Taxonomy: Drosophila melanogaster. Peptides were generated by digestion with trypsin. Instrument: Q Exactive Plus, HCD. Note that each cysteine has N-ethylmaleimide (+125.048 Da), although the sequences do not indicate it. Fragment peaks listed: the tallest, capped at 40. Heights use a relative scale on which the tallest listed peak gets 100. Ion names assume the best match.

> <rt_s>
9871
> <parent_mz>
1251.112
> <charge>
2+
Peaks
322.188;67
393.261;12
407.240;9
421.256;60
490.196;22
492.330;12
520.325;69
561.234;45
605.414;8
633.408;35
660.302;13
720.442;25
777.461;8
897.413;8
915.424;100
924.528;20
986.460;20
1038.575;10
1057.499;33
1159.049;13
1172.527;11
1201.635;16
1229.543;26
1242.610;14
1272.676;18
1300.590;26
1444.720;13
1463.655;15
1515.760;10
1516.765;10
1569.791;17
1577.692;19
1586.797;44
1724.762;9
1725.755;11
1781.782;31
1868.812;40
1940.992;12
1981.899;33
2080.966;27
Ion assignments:
490.20	y3 +CDK
561.23	y4 +A
660.30	y5 +V
915.42	y8 +PSA
986.46	y9 +A
1057.50	y10 +A
1172.53	y11 +D
1229.54	y12 +G
1300.59	y13 +A
1463.66	y14 +Y
1577.69	y15 +N
1724.76	y16 +F
1781.78	y17 +G
1868.81	y18 +S
1981.90	y19 +L
2080.97	y20 +V
1159.05	y22²⁺ +HV
322.19	b3 +IAH
421.26	b4 +V
520.33	b5 +V
633.41	b6 +L
720.44	b7 +S
777.46	b8 +G
924.53	b9 +F
1038.58	b10 +N
1201.64	b11 +Y
1272.68	b12 +A
1444.72	b14 +GD
1515.76	b15 +A
1586.80	b16 +A
1940.99	b20
897.41	y8-H2O
393.26	a4
492.33	a5
605.41	a6
407.24	internal AHVV
1516.77	b15 13C
1725.76	y16 13C
Best hit: IAHVVLSGFNYAGDAAPSAVACDK
Conf.: 99%
PTMs: only the fixed ones
Monoisotopic mass: 2500.2057 Da
Share of listed intensity explained: 97%
Cleavages seen: 18 of 23
Source protein: Uncharacterized protein DmX (Rbcn-3A, Q24593)
Organism: Drosophila melanogaster
Precursor neutral mass: 2500.209 Da
Residues the ladder does not order: I1-A2, P17-A19, C22-K24